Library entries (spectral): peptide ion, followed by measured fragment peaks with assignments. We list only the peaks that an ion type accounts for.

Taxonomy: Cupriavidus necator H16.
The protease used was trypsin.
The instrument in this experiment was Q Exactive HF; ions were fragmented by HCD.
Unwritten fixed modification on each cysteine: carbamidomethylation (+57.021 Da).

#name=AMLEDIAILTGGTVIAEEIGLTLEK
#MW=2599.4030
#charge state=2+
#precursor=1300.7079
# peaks
203.085 <11> [b(2)]
243.134 <9> [int LE]
300.155 <11> [int DIA]
316.169 <11> [b(3)]
358.161 <21> [int LED]
374.174 <7> [int MLE]
389.240 <13> [y(3)]
429.199 <10> [int EDIA]
445.211 <8> [b(4)]
489.201 <10> [int MLED]
490.287 <24> [y(4)]
542.229 <9> [b(5)-H2O]
560.239 <31> [b(5)]
603.371 <10> [y(5)]
645.330 <14> [a(6)]
655.313 <6> [b(6)-H2O]
660.393 <42> [y(6)]
673.324 <31> [b(6)]
716.366 <9> [a(7)]
728.401 <7> [y(14)-NH3++]
744.360 <85> [b(7)]
773.476 <25> [y(7)]
829.447 <7> [a(8)]
857.444 <46> [b(8)]
902.517 <18> [y(8)]
970.529 <15> [b(9)]
1031.562 <18> [y(9)]
1053.567 <7> [b(10)-H2O]
1071.577 <10> [b(10)]
1102.601 <42> [y(10)]
1215.684 <37> [y(11)]
1314.752 <18> [y(12)]
1415.798 <11> [y(13)]
1472.822 <39> [y(14)]
1511.830 <8> [y(15)-H2O]
1529.843 <90> [y(15)]
1612.875 <10> [y(16)-H2O]
1630.891 <100> [y(16)]
1725.973 <13> [y(17)-H2O]
1743.975 <94> [y(17)]
1857.058 <37> [y(18)]
1928.099 <34> [y(19)]
How sure: 0.99

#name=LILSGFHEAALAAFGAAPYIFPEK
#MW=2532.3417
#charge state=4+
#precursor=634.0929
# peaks
177.102 <3> [int GF-CO]
185.128 <4> [int AL]
191.118 <4> [int AF-CO]
199.181 <55> [a(2)]
201.124 <3> [int LS]
205.097 <10> [int GF]
219.113 <5> [int AF]
227.103 <7> [int PE]
227.175 <27> [b(2)]
233.128 <18> [int PY-CO]
245.129 <3> [int FP]
256.166 <3> [int AAL]
258.145 <3> [y(2)-H2O]
261.123 <24> [int PY]
276.134 <17> [int AFG]
276.155 <4> [y(2)]
347.172 <4> [int AAFG]
355.197 <5> [y(3)-H2O]
373.208 <62> [y(3)]
447.242 <49> [y(7)++]
482.761 <4> [y(8)++]
502.265 <3> [y(4)-H2O]
520.278 <43> [y(4)]
576.824 <16> [b(11)++]
612.343 <27> [b(12)++]
647.861 <12> [b(13)++]
747.370 <3> [int PYIFPE]
796.424 <19> [y(6)]
893.477 <100> [y(7)]
897.483 <3> [b(8)]
964.514 <13> [y(8)]
968.521 <4> [b(9)]
1035.551 <5> [y(9)]
1039.557 <30> [b(10)]
1092.572 <13> [y(10)]
1152.641 <16> [b(11)]
1223.679 <17> [b(12)]
1239.645 <3> [y(11)]
1294.717 <23> [b(13)]
How sure: 0.99

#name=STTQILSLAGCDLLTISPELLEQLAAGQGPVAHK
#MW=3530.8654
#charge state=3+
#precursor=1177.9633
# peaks
272.124 <8> [b(3)-H2O]
284.172 <9> [y(2)]
343.197 <12> [int TQI]
355.207 <8> [y(3)]
400.182 <19> [b(4)-H2O]
418.193 <28> [b(4)]
503.282 <9> [a(5)]
513.267 <15> [b(5)-H2O]
514.248 <7> [b(5)-NH3]
531.278 <32> [b(5)]
551.329 <8> [y(5)]
608.349 <27> [y(6)]
626.350 <11> [b(6)-H2O]
644.361 <14> [b(6)]
713.382 <23> [b(7)-H2O]
731.393 <8> [b(7)]
793.431 <37> [y(8)]
826.474 <7> [b(8)-H2O]
864.468 <30> [y(9)]
879.485 <14> [y(17)++]
897.507 <9> [b(9)-H2O]
915.519 <9> [b(9)]
922.997 <16> [y(18)++]
935.506 <35> [y(10)]
1030.063 <13> [y(20)++]
1048.589 <16> [y(11)]
1086.609 <6> [y(21)++]
1143.149 <6> [y(22)++]
1305.692 <22> [y(13)]
1309.188 <34> [y(25)++]
1344.706 <29> [y(26)++]
1401.246 <11> [y(27)++]
1418.775 <16> [y(14)]
1444.763 <25> [y(28)++]
1501.308 <17> [y(29)++]
1531.861 <8> [y(15)]
1757.955 <77> [y(17)]
1827.972 <7> [y(18)-NH3]
1844.988 <100> [y(18)]
1958.071 <22> [y(19)]
2059.119 <27> [y(20)]
2172.204 <6> [y(21)]
How sure: 0.99